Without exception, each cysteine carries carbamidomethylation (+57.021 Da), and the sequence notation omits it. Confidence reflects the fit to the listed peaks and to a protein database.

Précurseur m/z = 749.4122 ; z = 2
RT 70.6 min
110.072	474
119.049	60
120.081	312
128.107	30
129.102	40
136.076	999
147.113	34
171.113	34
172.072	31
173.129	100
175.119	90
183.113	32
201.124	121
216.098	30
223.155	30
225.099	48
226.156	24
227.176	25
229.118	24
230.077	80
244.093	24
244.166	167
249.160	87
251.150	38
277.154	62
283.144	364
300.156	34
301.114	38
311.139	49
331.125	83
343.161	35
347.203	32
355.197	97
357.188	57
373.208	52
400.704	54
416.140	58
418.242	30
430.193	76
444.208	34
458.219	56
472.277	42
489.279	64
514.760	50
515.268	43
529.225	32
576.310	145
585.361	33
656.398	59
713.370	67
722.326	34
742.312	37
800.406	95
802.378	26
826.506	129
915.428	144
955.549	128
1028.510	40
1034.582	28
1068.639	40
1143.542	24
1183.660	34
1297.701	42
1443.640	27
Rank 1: VTNDLEGLALVEPK
ID confidence: 99%
PTMs: none
Theoretical neutral mass: 1496.8086 Da
Mass error: +0.8 ppm
Explained intensity: 26%
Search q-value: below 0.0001
Source protein: Translation initiation factor IF-3 (Esi_0070_0072, D8LS76)
Location: 258-271
Organism: Ectocarpus siliculosus
Residues whose order the peaks leave open: V1-T2, G7-L8
Fragment matches:
110.072	474 ?
119.049	60 ?
120.081	312 ?
128.107	30 ?
129.102	40 y1-H2O
136.076	999 ?
147.113	34 y1
171.113	34 ?
172.072	31 ?
173.129	100 a2
175.119	90 ?
183.113	32 b2-H2O
201.124	121 b2
216.098	30 ?
223.155	30 ?
225.099	48 ?
226.156	24 y2-H2O
227.176	25 ?
229.118	24 ?
230.077	80 ?
244.093	24 ?
244.166	167 y2
249.160	87 ?
251.150	38 ?
277.154	62 ?
283.144	364 ?
300.156	34 int(LEG)
301.114	38 ?
311.139	49 ?
331.125	83 int(TND)
343.161	35 int(NDL)
347.203	32 ?
355.197	97 y3-H2O
357.188	57 ?
373.208	52 y3
400.704	54 ?
416.140	58 ?
418.242	30 ?
430.193	76 b4
444.208	34 int(TNDL)
458.219	56 ?
472.277	42 y4
489.279	64 ?
514.760	50 ?
515.268	43 ?
529.225	32 ?
576.310	145 ?
585.361	33 y5
656.398	59 y6
713.370	67 ?
722.326	34 ?
742.312	37 ?
800.406	95 ?
802.378	26 ?
826.506	129 y8
915.428	144 ?
955.549	128 y9
1028.510	40 ?
1034.582	28 ?
1068.639	40 y10
1143.542	24 ?
1183.660	34 y11
1297.701	42 y12
1443.640	27 ?

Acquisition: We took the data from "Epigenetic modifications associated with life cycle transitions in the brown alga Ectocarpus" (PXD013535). Taxonomy: Ectocarpus siliculosus. Sample conditions: strain: Ec32; material: histones from isolated nuclei; extract: acid-extracted histones, SDS-PAGE gel band, protease digest. The protease here was trypsin. MS instrument: Q Exactive HF-X | fragmentation: HCD.